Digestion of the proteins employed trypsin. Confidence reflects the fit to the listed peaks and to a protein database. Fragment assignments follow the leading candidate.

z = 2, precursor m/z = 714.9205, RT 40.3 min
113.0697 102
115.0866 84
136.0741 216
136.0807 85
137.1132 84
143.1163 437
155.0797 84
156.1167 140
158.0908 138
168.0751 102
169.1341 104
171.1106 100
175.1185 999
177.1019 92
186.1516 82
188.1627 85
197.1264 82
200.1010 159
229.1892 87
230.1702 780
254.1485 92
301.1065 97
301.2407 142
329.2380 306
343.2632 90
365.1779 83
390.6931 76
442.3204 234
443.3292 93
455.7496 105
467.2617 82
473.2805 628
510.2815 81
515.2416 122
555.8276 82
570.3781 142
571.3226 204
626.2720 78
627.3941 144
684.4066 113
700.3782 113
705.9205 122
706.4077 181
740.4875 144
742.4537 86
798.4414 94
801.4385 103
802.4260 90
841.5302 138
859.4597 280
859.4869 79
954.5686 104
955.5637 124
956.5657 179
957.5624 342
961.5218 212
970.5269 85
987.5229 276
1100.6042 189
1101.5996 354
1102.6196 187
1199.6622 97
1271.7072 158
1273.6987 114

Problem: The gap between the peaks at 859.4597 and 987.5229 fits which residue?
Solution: The separation is 128.0632, consistent with glutamine (Q) at residue mass 128.0586.

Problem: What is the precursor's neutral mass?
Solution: The value is 1427.826 Da, the product of (m/z − 1.00728) and 2.

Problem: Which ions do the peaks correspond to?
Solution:
175.12	y1 +R
473.28	y4 +QGL
859.46	y8
987.52	y9 +Q
1100.60	y10 +L
329.24	b1 +[TMT6plex]-V
442.32	b2 +L
570.38	b3 +Q
627.39	b4 +G
740.49	b5 +L
841.53	b6 +T
956.57	b7 +D
158.09	y1-NH3
301.24	a1
705.92	precursor-H2O(2+)
706.41	precursor-NH3(2+)
230.17	whole tag

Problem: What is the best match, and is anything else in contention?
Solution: [TMT6plex]-VLQGLTDQGLR
ID confidence: very high, 99%

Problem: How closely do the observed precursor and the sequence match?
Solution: The calculated value is m/z 714.9222, and the resulting error is -2.4 ppm.

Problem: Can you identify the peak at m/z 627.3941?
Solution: At m/z 627.3941: b4, corresponding to the first 4 residues (VLQG), charge 1+.

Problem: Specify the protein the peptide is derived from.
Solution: Uncharacterized protein (HaLaN_01586, A0A699Y9Y8, Haematococcus lacustris), residues 27 to 37.

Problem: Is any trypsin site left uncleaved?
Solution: It has none.